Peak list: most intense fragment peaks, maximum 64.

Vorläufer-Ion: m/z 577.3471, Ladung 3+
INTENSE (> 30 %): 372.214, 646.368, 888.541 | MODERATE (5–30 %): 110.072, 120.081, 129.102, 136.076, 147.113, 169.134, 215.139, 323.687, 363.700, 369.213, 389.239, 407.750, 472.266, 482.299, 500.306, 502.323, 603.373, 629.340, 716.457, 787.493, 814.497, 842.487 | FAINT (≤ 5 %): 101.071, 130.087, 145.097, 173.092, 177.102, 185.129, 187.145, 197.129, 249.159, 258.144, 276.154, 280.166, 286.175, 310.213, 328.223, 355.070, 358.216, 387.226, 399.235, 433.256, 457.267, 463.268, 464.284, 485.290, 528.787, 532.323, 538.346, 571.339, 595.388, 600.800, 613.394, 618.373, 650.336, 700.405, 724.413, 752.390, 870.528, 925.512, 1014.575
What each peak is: 147.113 y1 +K; 276.154 y2 +E; 389.239 y3 +L; 502.323 y4 +L; 603.373 y5 +T; 716.457 y6 +L; 787.493 y7 +A; 888.541 y8 +T; 433.256 b3 +YLR; 532.323 b4 +V; 646.368 b5 +N; 323.687 b5^2; 372.214 b6^2 +P; 842.487 b7 +V; 1014.575 b9 +TA; 129.102 y1-H2O; 130.087 y1-NH3; 258.144 y2-H2O; 870.528 y8-H2O; 629.340 b5-NH3; 363.700 b6-NH3^2; 463.268 b8-H2O^2; 249.159 a2; 618.373 a5; 814.497 a7; 571.339 prec-H2O^3; 145.097 internal TA-CO; 169.134 internal PV-CO; 173.092 internal TA; 185.129 internal AL; 187.145 internal LT-CO; 197.129 internal PV; 215.139 internal LT; 286.175 internal TAL; 310.213 internal LTL-H2O; 328.223 internal LTL; 369.213 internal PVTA; 387.226 internal TALT; 457.267 internal TLLE; 482.299 internal PVTAL; 136.076 imm. Y
ID: YLRVNPVTALTLLEK (99%)
Elemental formula: C80H136N20O22
Precursor mass error: +3.3 ppm
Share of listed intensity explained: 80%
Bonds covered: 12 of 14
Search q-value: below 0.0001
From protein: Exocyst complex component 6B (Exoc6b, A6H5Z3)
Location: 755-769
Protein's organism: Mus musculus
Order not shown by the fragments: Y1-R3

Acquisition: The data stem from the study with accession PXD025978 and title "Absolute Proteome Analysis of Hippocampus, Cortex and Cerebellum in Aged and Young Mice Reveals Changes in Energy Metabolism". Organism: Mus musculus. Experimental condition: strain: C57BL/10J; extract: SDS lysate, MED FASP LysC and trypsin digest. Enzyme: trypsin. MS2 spectra: HCD, acquired on Q Exactive HF.